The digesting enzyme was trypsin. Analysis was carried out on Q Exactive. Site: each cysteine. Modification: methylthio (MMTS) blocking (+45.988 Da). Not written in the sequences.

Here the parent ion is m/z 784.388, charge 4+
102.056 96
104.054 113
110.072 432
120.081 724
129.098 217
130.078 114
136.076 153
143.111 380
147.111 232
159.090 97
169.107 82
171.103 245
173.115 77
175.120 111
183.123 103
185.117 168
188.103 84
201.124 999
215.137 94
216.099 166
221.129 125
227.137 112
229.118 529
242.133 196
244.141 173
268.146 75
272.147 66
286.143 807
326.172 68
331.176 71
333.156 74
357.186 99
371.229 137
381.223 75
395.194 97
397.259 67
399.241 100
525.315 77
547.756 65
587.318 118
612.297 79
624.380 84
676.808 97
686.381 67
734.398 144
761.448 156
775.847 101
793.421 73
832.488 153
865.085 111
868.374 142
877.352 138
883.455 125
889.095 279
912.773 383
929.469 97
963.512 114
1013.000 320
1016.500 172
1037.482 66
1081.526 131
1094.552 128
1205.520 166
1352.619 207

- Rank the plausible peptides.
  DLGIAATTTEHPEVFTVEEMMAHVQHLK [0.99]

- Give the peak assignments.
  147.111: y1 | 397.259: y3 | 525.315: y4 | 624.380: y5 | 761.448: y6 | 381.223: y6++ | 832.488: y7 | 963.512: y8 | 1094.552: y9 | 612.297: y10++ | 1352.619: y11 | 1013.000: y17++ | 1081.526: y18++ | 889.095: y23+++ | 912.773: y24+++ | 229.118: b2 | 286.143: b3 | 201.124: a2 | 326.172: PEV internal | 102.056: imm(E) | 104.054: imm(M) | 110.072: imm(H) | 120.081: imm(F)

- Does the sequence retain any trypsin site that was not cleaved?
  Missed sites: 0.

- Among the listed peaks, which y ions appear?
  y1, y3, y4, y5, y6, y7, y8, y9, y10, y11, y17, y18, y23 and y24.

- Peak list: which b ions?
  b2 and b3.